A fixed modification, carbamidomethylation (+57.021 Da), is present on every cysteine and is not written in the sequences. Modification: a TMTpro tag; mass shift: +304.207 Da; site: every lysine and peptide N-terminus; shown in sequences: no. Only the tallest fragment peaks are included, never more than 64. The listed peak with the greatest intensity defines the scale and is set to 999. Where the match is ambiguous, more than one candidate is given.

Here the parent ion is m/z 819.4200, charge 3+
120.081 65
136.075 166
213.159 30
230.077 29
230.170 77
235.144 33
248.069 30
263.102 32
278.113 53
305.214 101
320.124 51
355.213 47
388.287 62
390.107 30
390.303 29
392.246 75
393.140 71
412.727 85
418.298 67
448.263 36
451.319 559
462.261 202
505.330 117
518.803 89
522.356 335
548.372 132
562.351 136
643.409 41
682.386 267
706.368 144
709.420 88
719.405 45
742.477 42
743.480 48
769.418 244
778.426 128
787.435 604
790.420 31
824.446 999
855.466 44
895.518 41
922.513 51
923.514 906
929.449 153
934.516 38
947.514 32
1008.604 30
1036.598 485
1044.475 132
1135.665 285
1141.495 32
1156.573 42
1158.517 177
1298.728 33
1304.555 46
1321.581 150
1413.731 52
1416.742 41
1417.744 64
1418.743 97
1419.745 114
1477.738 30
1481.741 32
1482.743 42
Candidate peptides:
1. SLGFDVIVYNDCSCAK [99%]
Mods: only the fixed ones
Calculated mass: 2455.2373 Da
Mass error: +0.4 ppm
Bond coverage: 15 of 15
Source protein: Caspase-7 (CASP7, P55210)
Taxon: Homo sapiens
Fragment matches:
120.081 65 immonium F
136.075 166 immonium Y
213.159 30 int(VI)
230.077 29 int(ND)
230.170 77 ?
235.144 33 ?
248.069 30 int(CS)
263.102 32 int(FD)
278.113 53 int(YN)
305.214 101 tag ion
320.124 51 int(GFD)
355.213 47 ?
388.287 62 ?
390.107 30 int(NDC)
390.303 29 ?
392.246 75 b1
393.140 71 int(YND)
412.727 85 ?
418.298 67 ?
448.263 36 ?
451.319 559 y1
462.261 202 ?
505.330 117 b2
518.803 89 ?
522.356 335 y2
548.372 132 ?
562.351 136 b3
643.409 41 ?
682.386 267 y3
706.368 144 ?
709.420 88 b4
719.405 45 ?
742.477 42 ?
743.480 48 ?
769.418 244 y4
778.426 128 ?
787.435 604 ?
790.420 31 ?
824.446 999 b5
855.466 44 ?
895.518 41 a6
922.513 51 ?
923.514 906 b6
929.449 153 y5
934.516 38 ?
947.514 32 ?
1008.604 30 a7
1036.598 485 b7
1044.475 132 y6
1135.665 285 b8
1141.495 32 y7-NH3
1156.573 42 ?
1158.517 177 y7
1298.728 33 b9
1304.555 46 y8-NH3
1321.581 150 y8
1413.731 52 ?
1416.742 41 ?
1417.744 64 ?
1418.743 97 ?
1419.745 114 ?
1477.738 30 ?
1481.741 32 ?
1482.743 42 ?

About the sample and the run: The biological material was derived from Homo sapiens. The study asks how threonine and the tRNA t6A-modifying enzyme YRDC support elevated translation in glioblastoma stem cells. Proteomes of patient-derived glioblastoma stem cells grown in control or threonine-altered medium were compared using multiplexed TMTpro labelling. Experimental condition: strain: GSC456; material: glioblastoma stem cells; health: glioblastoma; fraction: 04. Digestion protease: trypsin. Precursors were fragmented using HCD; instrument: Orbitrap Fusion Lumos.